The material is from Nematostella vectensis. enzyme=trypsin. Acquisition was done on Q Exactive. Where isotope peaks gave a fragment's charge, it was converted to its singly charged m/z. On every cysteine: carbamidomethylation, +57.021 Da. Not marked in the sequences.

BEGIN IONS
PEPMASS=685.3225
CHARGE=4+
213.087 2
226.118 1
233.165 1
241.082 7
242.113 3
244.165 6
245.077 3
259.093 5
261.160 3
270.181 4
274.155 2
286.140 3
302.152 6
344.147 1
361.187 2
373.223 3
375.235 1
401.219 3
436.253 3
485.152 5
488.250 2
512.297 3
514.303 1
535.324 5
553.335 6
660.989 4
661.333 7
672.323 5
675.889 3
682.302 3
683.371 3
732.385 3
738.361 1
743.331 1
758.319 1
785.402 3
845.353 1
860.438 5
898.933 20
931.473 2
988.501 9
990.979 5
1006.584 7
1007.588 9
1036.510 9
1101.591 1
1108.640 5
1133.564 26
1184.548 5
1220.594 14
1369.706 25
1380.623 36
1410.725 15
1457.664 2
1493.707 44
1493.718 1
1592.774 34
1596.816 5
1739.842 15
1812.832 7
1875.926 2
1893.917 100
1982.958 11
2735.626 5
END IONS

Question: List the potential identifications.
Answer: GVEEEDVSPGFVLCSPHNLCHTVR (very strong, 99%)

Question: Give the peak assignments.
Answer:
m/z 1893.917: y16
m/z 1493.707: y12
m/z 1380.623: y11
m/z 1592.774: y13
m/z 1133.564: y9
m/z 898.933: y15²⁺
m/z 1739.842: y14
m/z 1220.594: y10
m/z 1036.510: y8
m/z 241.082: int(EE-H2O)
m/z 302.152: int(PGF)
m/z 990.979: y17²⁺
m/z 259.093: int(EE)
m/z 672.323: y5
m/z 660.989: y17³⁺
m/z 785.402: y6
m/z 245.077: int(ED)
m/z 286.140: b3
m/z 242.113: int(SPG)
m/z 401.219: int(PGFV)
m/z 682.302: y11-NH3²⁺
m/z 512.297: y4
m/z 375.235: y3
m/z 344.147: int(EDV)
m/z 514.303: int(PGFVL)
m/z 845.353: b8
m/z 758.319: b7

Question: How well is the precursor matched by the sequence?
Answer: Error +0.8 ppm vs. calculated m/z 685.3220.

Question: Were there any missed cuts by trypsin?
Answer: No, none.

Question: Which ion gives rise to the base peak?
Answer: m/z 1893.917, ion y16, the last 16 residues (PGFVLCSPHNLCHTVR), charge 1+.

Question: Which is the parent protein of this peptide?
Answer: Tr-type G domain-containing protein (NEMVEDRAFT_v1g85083, A7RKR5), residues 325 to 348.